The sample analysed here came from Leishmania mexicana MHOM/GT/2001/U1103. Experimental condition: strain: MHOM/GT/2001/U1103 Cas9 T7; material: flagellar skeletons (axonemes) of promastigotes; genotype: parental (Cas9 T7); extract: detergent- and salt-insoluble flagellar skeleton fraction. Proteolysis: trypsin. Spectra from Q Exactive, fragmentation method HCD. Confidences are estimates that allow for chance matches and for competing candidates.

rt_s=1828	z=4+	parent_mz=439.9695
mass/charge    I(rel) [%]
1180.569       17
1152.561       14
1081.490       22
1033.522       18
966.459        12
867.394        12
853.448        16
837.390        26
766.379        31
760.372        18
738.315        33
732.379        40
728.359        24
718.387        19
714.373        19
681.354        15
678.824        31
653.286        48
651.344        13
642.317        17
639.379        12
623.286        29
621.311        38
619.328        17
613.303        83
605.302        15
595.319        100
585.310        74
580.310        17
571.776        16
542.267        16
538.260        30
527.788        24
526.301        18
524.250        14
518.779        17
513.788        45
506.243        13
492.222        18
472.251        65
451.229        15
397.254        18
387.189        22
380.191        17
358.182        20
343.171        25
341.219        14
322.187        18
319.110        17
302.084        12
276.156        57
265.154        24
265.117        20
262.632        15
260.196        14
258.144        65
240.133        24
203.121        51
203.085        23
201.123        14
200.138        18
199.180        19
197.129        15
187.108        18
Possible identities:
* VAMVDVHRDDLTEEK 0.99
Error: +1.6 ppm
Bond coverage: 7 of 14
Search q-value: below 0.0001
Taxon: Leishmania mexicana
Measured neutral mass: 1755.849 Da
Residues whose order the peaks leave open: V1-M3, H7-D10, T12-E13, E14-K15
Annotated peaks:
  258.144 y2-H2O
  276.156 y2
  621.311 y10++
  678.824 y11++
  728.359 y12++
  387.189 y3-H2O
  619.328 y5
  571.776 y9++
  506.243 y4